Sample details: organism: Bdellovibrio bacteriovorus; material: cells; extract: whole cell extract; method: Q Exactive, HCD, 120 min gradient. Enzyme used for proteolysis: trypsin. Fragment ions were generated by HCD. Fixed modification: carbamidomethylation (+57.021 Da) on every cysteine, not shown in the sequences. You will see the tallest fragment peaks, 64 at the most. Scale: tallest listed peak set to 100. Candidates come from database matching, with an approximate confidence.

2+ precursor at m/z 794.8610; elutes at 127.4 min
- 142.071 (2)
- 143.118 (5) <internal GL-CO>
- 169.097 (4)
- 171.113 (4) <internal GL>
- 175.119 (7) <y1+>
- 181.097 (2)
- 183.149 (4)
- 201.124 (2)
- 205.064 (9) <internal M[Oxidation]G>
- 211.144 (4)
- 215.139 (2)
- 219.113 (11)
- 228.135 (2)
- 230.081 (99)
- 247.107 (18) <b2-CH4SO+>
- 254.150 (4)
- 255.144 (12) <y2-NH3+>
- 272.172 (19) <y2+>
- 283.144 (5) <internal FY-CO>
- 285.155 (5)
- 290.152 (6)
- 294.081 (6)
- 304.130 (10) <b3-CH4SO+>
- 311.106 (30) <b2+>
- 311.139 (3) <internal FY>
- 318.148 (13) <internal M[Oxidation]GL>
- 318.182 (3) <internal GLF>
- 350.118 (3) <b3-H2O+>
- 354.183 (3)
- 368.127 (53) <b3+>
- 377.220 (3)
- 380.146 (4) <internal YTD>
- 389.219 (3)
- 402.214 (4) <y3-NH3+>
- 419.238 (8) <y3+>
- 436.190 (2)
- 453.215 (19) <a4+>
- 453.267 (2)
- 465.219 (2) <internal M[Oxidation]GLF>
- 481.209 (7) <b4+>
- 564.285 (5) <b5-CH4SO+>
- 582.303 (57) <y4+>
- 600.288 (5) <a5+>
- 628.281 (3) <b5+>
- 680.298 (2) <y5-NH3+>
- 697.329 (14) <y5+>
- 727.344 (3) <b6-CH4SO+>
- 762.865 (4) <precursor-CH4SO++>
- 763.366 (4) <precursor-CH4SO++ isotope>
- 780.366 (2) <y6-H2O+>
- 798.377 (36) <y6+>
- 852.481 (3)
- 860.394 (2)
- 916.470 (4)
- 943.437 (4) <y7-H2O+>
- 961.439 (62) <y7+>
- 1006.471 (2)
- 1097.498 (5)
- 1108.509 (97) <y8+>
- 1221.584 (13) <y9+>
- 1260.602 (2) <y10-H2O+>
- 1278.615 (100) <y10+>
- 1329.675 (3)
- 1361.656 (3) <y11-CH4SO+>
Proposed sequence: YM[Oxidation]GLFYTDYFPR (near certain)
Formula: C77H101N15O20S; Precursor mass error: +0.4 ppm; Measured neutral mass: 1587.707 Da; Residues the ladder does not order: Y1-M2